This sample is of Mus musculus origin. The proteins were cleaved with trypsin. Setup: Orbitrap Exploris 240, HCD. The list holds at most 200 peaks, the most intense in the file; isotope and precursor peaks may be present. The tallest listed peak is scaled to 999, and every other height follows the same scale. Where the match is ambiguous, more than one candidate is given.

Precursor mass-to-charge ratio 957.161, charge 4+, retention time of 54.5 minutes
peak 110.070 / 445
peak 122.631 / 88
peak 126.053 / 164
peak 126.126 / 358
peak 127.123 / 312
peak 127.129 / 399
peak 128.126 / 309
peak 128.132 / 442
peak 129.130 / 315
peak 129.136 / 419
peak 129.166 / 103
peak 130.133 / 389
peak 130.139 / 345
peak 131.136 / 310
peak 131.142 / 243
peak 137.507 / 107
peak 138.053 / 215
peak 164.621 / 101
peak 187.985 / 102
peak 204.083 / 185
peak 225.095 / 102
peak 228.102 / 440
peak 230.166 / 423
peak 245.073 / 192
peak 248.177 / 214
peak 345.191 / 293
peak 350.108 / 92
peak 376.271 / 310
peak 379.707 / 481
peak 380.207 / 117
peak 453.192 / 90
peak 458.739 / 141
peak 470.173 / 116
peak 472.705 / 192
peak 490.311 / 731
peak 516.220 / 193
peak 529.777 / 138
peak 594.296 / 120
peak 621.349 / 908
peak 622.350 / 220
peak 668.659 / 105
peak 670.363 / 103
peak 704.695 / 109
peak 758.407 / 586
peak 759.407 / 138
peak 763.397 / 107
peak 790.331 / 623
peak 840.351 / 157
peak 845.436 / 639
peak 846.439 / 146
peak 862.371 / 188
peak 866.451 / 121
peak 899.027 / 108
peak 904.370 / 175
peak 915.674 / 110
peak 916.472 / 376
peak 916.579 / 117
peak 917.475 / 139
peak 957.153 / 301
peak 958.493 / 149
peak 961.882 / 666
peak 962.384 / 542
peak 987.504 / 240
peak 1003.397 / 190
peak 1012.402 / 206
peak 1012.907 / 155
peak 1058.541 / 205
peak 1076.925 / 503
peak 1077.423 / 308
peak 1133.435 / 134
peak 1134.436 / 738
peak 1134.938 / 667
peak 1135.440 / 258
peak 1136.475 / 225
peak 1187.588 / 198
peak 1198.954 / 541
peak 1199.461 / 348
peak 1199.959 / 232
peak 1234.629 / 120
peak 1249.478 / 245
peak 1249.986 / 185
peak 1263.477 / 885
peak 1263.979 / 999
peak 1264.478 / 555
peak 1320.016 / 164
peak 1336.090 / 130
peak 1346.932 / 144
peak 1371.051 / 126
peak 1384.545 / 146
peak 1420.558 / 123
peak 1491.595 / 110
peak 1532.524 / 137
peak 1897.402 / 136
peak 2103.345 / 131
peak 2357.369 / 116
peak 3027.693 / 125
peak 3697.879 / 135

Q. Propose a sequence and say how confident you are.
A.
1. [+229.1629]-DGSGEDATSSPRC[+57.0215]EEDTEDEELEAAASHMNK[+229.1629] | 0.99

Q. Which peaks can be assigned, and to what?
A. immonium H = 110.070, reporter ion = 126.126, reporter ion = 127.123, reporter ion = 127.129, reporter ion = 128.126, reporter ion = 128.132, reporter ion = 129.130, reporter ion = 129.136, reporter ion = 130.133, reporter ion = 130.139, reporter ion = 131.136, reporter ion = 131.142, int(SH) = 225.095, whole tag = 230.166, int(ED) = 245.073, b1 = 345.191, y1 = 376.271, y4(2+) = 379.707, y4(2+) M+1 = 380.207, y6(2+) = 458.739, int(SHMN) = 470.173, y2 = 490.311, y8(2+) = 529.777, y9(2+) = 594.296, y3 = 621.349, y3 M+1 = 622.350, y4 = 758.407, y4 M+1 = 759.407, b6 = 790.331, y5 = 845.436, y5 M+1 = 846.439, b15(2+) = 904.370, y6 = 916.472, y6 M+1 = 917.475, prec(4+) = 957.153, b16(2+) = 961.882, b16(2+) M+1 = 962.384, y7 = 987.504, b17-H2O(2+) = 1003.397, b17(2+) = 1012.402, b17(2+) M+1 = 1012.907, y8 = 1058.541, b18(2+) = 1076.925, b18(2+) M+1 = 1077.423, b19(2+) = 1134.436, b19(2+) M+1 = 1134.938, b19(2+) M+2 = 1135.440, b10 = 1136.475, y9 = 1187.588, b20(2+) = 1198.954, b20(2+) M+1 = 1199.461, b20(2+) M+2 = 1199.959, b21(2+) = 1263.477, b21(2+) M+1 = 1263.979, b21(2+) M+2 = 1264.478, b22(2+) = 1320.016, b23(2+) = 1384.545

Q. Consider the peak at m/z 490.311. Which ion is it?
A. Ion y2 is the peak at m/z 490.311: the last 2 residues (NK), charge 1+.